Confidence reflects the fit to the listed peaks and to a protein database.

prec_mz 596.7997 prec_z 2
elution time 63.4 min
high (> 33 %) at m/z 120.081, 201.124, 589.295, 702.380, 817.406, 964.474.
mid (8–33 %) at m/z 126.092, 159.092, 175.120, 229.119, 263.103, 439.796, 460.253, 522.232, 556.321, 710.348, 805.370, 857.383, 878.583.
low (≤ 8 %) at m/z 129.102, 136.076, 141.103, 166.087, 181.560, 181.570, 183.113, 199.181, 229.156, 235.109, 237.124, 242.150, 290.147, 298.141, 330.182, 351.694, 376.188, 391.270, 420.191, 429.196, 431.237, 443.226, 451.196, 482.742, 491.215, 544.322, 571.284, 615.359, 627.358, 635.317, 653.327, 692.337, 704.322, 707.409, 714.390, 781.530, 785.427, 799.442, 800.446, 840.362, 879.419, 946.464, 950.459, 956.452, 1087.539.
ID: DLFDLEK[+42.0106]DR (confidence 99%)
Modified residues: acetylation on K7
Molecular formula: C52H81N13O19
Monoisotopic mass: 1191.5772 Da
Share of listed intensity explained: 69%
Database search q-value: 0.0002
Taxon: Saccharomyces cerevisiae
Precursor neutral mass: 1191.585 Da
Order taken from the database: D1-L2
Peak identities: [(175.120, "y1"), (290.147, "y2"), (460.253, "y3"), (589.295, "y4"), (702.380, "y5"), (351.694, "y5^2+"), (817.406, "y6"), (964.474, "y7"), (482.742, "y7^2+"), (229.119, "b2"), (376.188, "b3"), (491.215, "b4"), (443.226, "y3-NH3"), (571.284, "y4-H2O"), (946.464, "y7-H2O"), (201.124, "a2"), (235.109, "int(FD-CO)"), (263.103, "int(FD)"), (120.081, "F immonium"), (126.092, "K(ac)-NH3 immonium")]

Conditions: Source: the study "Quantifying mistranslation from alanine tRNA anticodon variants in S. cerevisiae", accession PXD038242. Species sampled: Saccharomyces cerevisiae. Proteolysis was carried out with trypsin. Fragmentation: HCD; instrument: Orbitrap Eclipse.